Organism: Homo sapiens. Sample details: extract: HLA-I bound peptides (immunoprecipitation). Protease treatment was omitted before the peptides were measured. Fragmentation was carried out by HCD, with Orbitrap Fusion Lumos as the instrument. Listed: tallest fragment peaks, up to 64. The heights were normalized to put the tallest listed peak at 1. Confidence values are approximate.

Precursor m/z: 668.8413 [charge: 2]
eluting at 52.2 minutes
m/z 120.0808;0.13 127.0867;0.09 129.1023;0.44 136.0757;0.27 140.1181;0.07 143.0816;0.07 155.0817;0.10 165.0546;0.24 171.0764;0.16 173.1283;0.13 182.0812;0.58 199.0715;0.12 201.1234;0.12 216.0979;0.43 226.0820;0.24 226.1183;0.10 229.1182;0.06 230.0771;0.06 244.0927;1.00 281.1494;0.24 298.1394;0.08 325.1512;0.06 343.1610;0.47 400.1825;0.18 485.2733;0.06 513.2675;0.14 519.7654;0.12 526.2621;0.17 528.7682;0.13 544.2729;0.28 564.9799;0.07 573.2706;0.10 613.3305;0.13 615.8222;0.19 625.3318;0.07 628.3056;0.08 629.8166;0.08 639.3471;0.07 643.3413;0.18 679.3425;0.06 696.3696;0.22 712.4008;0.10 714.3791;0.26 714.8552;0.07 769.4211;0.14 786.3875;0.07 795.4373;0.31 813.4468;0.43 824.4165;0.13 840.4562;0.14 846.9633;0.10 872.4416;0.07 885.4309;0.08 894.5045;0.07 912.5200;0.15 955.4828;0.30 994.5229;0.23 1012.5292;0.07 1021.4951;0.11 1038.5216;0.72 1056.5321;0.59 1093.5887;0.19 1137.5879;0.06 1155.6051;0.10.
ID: NEVGLKQADTVY
Confidence: firm, 99%
Mods: none
Molecular formula: C58H93N15O21
Share of listed intensity explained: 57%
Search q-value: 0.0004
From protein: Carbamoyl-phosphate synthase [ammonia], mitochondrial (CPS1, P31327)
Organism: Homo sapiens
Precursor neutral mass: 1335.668 Da
Order taken from the database: N1-E2, K6-Q7
Peak annotations: b2+ 244.0927; b10-H2O+ 1038.5216; b10+ 1056.5321; y1+ 182.0812; b3+ 343.1610; a2+ 216.0979; b9+ 955.4828; imm Y 136.0757; b2-H2O+ 226.0820; y2+ 281.1494; y9+ 994.5229; y10+ 1093.5887; b4+ 400.1825; b7+ 769.4211; b8+ 840.4562; b5+ 513.2675; int. TV-CO 173.1283; y7+ 824.4165; b10++ 528.7682; b10-H2O++ 519.7654; int. TV 201.1234; b11+ 1155.6051; b3-H2O+ 325.1512; b11-H2O+ 1137.5879; a5+ 485.2733; int. EV 229.1182